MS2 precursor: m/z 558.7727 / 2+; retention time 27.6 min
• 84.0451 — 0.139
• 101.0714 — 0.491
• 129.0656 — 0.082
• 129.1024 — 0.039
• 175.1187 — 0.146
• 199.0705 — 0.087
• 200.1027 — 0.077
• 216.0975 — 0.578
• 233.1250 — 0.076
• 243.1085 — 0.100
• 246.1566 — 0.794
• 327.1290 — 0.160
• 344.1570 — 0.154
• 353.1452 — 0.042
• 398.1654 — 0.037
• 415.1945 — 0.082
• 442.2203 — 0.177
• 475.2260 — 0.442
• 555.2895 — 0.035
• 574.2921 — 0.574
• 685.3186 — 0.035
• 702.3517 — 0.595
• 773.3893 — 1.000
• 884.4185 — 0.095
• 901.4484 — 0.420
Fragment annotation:
175.12,y1 +R
246.16,y2 +A
475.23,y4 +ND
574.29,y5 +V
702.35,y6 +Q
773.39,y7 +A
901.45,y8 +Q
216.10,b2 +TN
344.16,b3 +Q
415.19,b4 +A
884.42,y8-NH3
442.22,y8-H2O++
199.07,b2-NH3
327.13,b3-NH3
398.17,b4-NH3
200.10,QA internal
243.11,NQ internal
84.05,imm Q-NH3
101.07,imm Q
Putative peptide: TNQAQVNDAR
ID confidence: 99%
Modified residues: none
Calculated mass: 1115.5319 Da
Error: -1.0 ppm
Matched intensity: 95%
Backbone bonds with an ion: 7 of 9
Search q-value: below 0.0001
From protein: Multidrug efflux transport system-putative membrane fusion protein (mdtA, Q88GY1)
Observed mass: 1115.531 Da

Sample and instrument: Derived from Pseudomonas putida KT2440. Sample conditions: strain: PaW85 (KT2440 isogenic); material: whole cells; genotype: rluA deletion; medium: M9 glucose + casamino acids; time: mid-log phase. Enzymatic digestion was performed using trypsin. The measurements were made on LTQ Orbitrap XL.